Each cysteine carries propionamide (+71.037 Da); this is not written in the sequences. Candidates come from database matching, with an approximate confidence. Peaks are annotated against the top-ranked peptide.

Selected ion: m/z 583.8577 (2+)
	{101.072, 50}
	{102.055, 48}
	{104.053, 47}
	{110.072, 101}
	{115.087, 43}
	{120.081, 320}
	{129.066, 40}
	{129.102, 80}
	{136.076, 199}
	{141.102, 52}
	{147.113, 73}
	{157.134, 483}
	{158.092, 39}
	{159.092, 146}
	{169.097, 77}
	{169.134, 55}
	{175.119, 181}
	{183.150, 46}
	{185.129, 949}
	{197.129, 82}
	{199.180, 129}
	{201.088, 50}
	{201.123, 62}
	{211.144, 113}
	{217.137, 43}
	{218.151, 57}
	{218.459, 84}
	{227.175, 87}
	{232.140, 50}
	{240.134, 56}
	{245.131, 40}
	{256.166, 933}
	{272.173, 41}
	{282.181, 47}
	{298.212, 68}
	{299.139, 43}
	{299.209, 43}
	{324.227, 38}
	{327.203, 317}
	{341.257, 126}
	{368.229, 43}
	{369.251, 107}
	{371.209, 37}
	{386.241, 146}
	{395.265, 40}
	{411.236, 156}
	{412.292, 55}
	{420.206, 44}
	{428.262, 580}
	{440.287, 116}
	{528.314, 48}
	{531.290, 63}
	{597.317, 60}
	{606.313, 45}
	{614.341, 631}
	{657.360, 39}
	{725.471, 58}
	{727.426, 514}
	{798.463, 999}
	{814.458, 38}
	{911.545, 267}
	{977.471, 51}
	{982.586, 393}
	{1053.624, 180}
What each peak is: 175.119 y1 +R; 232.140 y2 +G; 428.262 y4 +PV; 614.341 y5 +W; 727.426 y6 +L; 798.463 y7 +A; 911.545 y8 +I; 982.586 y9 +A; 1053.624 y10 +A; 185.129 b2 +IA; 256.166 b3 +A; 369.251 b4 +I; 440.287 b5 +A; 158.092 y1-NH3; 411.236 y4-NH3; 597.317 y5-NH3; 157.134 a2; 341.257 a4; 412.292 a5; 169.134 int. PV-CO; 197.129 int. PV; 298.212 int. IAL; 327.203 int. AAIA; 371.209 int. ALW; 159.092 imm W
First choice: IAAIALWPVGR
Probability: 99%
Modified residues: none
Molecular formula: C56H91N15O12
Matched intensity: 73%
Cleavages seen: 9 of 10
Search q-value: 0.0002
Measured neutral mass: 1165.701 Da
Order not shown by the fragments: P8-V9

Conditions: The peptides result from digestion with trypsin. Run on Q Exactive.